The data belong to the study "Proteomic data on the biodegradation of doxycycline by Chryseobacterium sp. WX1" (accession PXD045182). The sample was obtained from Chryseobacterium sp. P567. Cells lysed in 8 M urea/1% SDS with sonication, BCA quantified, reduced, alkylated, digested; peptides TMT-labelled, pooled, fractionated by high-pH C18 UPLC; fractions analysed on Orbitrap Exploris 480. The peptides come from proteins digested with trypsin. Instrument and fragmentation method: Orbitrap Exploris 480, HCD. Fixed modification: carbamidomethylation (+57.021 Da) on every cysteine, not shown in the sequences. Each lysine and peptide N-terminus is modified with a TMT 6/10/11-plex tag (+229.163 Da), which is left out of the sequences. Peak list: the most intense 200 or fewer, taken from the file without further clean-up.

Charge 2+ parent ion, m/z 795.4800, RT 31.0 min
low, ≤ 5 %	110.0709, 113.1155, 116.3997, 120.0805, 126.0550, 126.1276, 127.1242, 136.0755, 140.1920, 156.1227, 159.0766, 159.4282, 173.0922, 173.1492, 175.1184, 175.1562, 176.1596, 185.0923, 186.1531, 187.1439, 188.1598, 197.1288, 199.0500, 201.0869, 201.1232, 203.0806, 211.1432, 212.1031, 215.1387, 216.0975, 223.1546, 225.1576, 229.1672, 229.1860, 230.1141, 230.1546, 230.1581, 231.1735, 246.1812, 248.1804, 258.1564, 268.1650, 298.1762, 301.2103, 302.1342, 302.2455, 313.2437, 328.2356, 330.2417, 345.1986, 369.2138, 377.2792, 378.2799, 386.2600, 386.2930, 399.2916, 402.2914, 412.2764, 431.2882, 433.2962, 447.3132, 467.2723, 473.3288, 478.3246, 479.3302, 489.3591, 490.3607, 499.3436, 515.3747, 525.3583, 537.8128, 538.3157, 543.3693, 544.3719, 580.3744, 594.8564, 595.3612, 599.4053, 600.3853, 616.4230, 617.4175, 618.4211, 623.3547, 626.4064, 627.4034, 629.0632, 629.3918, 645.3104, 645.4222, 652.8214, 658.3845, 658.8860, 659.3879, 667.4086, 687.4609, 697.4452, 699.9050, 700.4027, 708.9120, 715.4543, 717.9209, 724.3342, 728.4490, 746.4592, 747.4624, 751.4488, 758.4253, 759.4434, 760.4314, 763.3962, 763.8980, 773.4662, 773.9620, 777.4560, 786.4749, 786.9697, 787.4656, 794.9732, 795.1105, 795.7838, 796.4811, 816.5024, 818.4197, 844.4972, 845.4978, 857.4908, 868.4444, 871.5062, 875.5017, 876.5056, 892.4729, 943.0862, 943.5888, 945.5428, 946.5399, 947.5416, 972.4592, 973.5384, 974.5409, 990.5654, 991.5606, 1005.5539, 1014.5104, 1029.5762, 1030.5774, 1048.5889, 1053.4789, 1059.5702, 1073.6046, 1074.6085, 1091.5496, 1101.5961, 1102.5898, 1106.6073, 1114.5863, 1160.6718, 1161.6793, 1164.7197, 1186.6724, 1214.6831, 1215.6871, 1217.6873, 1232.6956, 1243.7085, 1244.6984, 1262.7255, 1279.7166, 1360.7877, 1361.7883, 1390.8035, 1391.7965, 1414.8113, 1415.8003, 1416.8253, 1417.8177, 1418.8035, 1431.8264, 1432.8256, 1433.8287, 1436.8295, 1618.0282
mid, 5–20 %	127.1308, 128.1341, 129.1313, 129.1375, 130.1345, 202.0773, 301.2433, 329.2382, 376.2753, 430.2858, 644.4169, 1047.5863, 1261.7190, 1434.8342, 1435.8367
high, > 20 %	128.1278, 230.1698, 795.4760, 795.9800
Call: VTLTAEEQLK
ID confidence: 99%
Molecular formula: C65[13C]8H126N14[15N]2O22; Error: +0.8 ppm; Backbone bonds with an ion: 9 of 9; Precursor neutral mass: 1588.945 Da; Residues the ladder does not order: none
Fragment assignments: p^2 = 795.4760, tag reporter = 128.1278, p^2 13C = 795.9800, tag ion = 230.1698, tag reporter = 127.1308, tag reporter = 128.1341, tag reporter = 129.1313, y(1) = 376.2753, tag reporter = 129.1375, tag reporter = 130.1345, y(9) = 1261.7190, b(1) = 329.2382, b(2) = 430.2858, a(1) = 301.2433, y(7) = 1047.5863, b(4) = 644.4169, y(6) = 946.5399, b(7) = 973.5384, b(8) = 1101.5961, b(6) = 844.4972, y(2) = 489.3591, b(3) = 543.3693, y(4) = 746.4592, p-18^2 = 786.4749, y(3) = 617.4175, b(5) = 715.4543, y(8) = 1160.6718, y(5) = 875.5017, p-18^2 13C = 786.9697, b(9) = 1214.6831, p^2 13C2 = 796.4811, y(9) 13C = 1262.7255, a(3) = 515.3747, y(1) 13C = 377.2792, y(7) 13C = 1048.5889, y(3)-17 = 600.3853, tag ion 13C = 231.1735, b(7) 13C = 974.5409, b(8) 13C = 1102.5898, y(6) 13C = 947.5416, b(3)-18 = 525.3583, a(7) = 945.5428, b(5)-18 = 697.4452, a(2) = 402.2914, y(8) 13C = 1161.6793, a(4) = 616.4230, a(8) = 1073.6046, b(6) 13C = 845.4978, b(9) 13C = 1215.6871, y(3) 13C = 618.4211, b(1) 13C = 330.2417, b(4)-18 = 626.4064, a(6) = 816.5024, y(9)-18 = 1243.7085, y(7)-18 = 1029.5762, b(4) 13C = 645.4222, b(3) 13C = 544.3719, b(2) 13C = 431.2882, y(4)-18 = 728.4490, internal-TL-28 = 187.1439, a(5) = 687.4609, b(2)-18 = 412.2764, p-18^2 13C2 = 787.4656, y(2) 13C = 490.3607, y(5)-18 = 857.4908, internal-TL = 215.1387, y(5) 13C = 876.5056, a(8) 13C = 1074.6085, internal-TA = 173.0922, a(1) 13C = 302.2455, internal-AE = 201.0869, y(3)-18 = 599.4053, y(7)-18 13C = 1030.5774, y(4) 13C = 747.4624, internal-TL-18 = 197.1288, tag reporter = 126.1276, internal-TAE = 302.1342, tag reporter = 127.1242, y(1) 13C2 = 378.2799